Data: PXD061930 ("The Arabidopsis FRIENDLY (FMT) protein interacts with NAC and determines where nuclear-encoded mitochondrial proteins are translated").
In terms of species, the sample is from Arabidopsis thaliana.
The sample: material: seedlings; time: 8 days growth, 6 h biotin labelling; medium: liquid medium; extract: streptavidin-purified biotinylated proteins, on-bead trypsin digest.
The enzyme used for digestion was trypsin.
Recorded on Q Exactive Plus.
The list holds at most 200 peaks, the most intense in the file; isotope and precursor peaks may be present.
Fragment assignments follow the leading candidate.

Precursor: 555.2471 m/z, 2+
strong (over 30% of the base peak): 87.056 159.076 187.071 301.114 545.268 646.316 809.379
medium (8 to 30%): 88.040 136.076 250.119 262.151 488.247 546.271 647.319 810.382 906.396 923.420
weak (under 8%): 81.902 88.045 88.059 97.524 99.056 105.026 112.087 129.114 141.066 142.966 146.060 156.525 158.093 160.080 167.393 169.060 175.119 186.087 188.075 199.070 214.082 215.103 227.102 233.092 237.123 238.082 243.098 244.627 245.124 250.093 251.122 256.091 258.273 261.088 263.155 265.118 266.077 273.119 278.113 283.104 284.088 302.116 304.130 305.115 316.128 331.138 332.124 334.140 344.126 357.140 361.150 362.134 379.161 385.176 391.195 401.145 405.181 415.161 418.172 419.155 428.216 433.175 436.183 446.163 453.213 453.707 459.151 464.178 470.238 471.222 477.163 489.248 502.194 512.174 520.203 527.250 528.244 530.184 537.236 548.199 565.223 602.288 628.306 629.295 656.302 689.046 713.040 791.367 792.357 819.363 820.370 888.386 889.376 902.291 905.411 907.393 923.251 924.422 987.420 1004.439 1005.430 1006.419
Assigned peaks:
y1+ +R	175.119
y2+ +S	262.151
y3+ +E	391.195
y4+ +P	488.247
y5+ +G	545.268
y6+ +T	646.316
y7+ +Y	809.379
y8+ +N	923.420
b2+ +DA	187.071
b3+ +N	301.114
b4+ +Y	464.178
b5+ +T	565.223
y1-NH3+	158.093
y2-NH3+	245.124
y4-H2O+	470.238
y4-NH3+	471.222
y5-NH3+	528.244
y6-H2O+	628.306
y6-NH3+	629.295
y7-H2O+	791.367
y7-NH3+	792.357
y8-H2O+	905.411
y8-NH3+	906.396
y8-H2O++	453.213
b2-H2O+	169.060
b3-H2O+	283.104
b3-NH3+	284.088
b4-H2O+	446.163
b5-NH3+	548.199
a1+	88.040
a2+	159.076
a3+	273.119
a4+	436.183
int(AN)	186.087
int(PE)	227.102
int(YT-CO)	237.123
int(NY-CO)	250.119
int(YT)	265.118
int(NY)	278.113
int(NYT-H2O)	361.150
int(NYT)	379.161
imm(N)	87.056
imm(R-NH3)	112.087
imm(R)	129.114
imm(Y)	136.076
imm(N) iso1	88.059
a2+ iso1	160.080
b2+ iso1	188.075
int(NY-CO) iso1	251.122
y2+ iso1	263.155
b3+ iso1	302.116
y4+ iso1	489.248
y5+ iso1	546.271
y6+ iso1	647.319
y7+ iso1	810.382
y8-NH3+ iso1	907.393
y8+ iso1	924.422
Candidates:
1) DANYTGPESR (prob. 99%)
PTMs: none
Molecular formula: C45H68N14O19
Calculated monoisotopic mass: 1108.4785 Da
Precursor mass error: +1.0 ppm
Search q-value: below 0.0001
Precursor neutral mass: 1108.480 Da
Order taken from the database: D1-A2